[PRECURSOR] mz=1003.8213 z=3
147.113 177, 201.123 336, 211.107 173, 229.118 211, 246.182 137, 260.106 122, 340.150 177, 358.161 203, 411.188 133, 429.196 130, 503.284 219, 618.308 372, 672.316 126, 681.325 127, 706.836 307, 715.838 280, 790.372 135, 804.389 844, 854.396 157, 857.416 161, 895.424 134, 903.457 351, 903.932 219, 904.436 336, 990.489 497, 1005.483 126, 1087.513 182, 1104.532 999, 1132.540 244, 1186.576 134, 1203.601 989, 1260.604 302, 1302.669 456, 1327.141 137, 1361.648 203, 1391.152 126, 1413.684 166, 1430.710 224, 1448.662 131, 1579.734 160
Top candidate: EVEAASNRFGAGATSMQVVNSVWDQEVK
Est. probability: 99%
Formula: C128H201N37O45S; Theoretical neutral mass: 3008.4298 Da; Mass error: +4.1 ppm; Bonds covered: 19 of 27; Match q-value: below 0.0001; Measured neutral mass: 3008.442 Da; Stretches of unproven order: E1-V2, A5-R8, F9-A11, G12-A13, Q25-E26
Fragment ions: y1+ at 147.113 | a2+ at 201.123 | b2-H2O+ at 211.107 | b2+ at 229.118 | y2+ at 246.182 | int MQ at 260.106 | b3-H2O+ at 340.150 | b3+ at 358.161 | b4-H2O+ at 411.188 | b4+ at 429.196 | y4+ at 503.284 | y5+ at 618.308 | b14-H2O++ at 672.316 | b14++ at 681.325 | b15-H2O++ at 715.838 | b16++ at 790.372 | y6+ at 804.389 | b17++ at 854.396 | b8+ at 857.416 | b18-NH3++ at 895.424 | y7+ at 903.457 | b18++ at 903.932 | b18++ iso1 at 904.436 | y8+ at 990.489 | y9-NH3+ at 1087.513 | y9+ at 1104.532 | b11+ at 1132.540 | y10-NH3+ at 1186.576 | y10+ at 1203.601 | b13+ at 1260.604 | y11+ at 1302.669 | b14+ at 1361.648 | y26++ at 1391.152 | y12-NH3+ at 1413.684 | y12+ at 1430.710 | b15+ at 1448.662 | b16+ at 1579.734

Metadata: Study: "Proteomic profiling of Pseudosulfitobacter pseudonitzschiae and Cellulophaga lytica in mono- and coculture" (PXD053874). Species in the dataset: Cellulophaga lytica and Pseudosulfitobacter pseudonitzschiae. The sample: material: cells from agar colonies; medium: RMAR agar (1.2% agar). Proteins were proteolysed with trypsin. The spectra come from Orbitrap Exploris 480, and fragmentation was by HCD.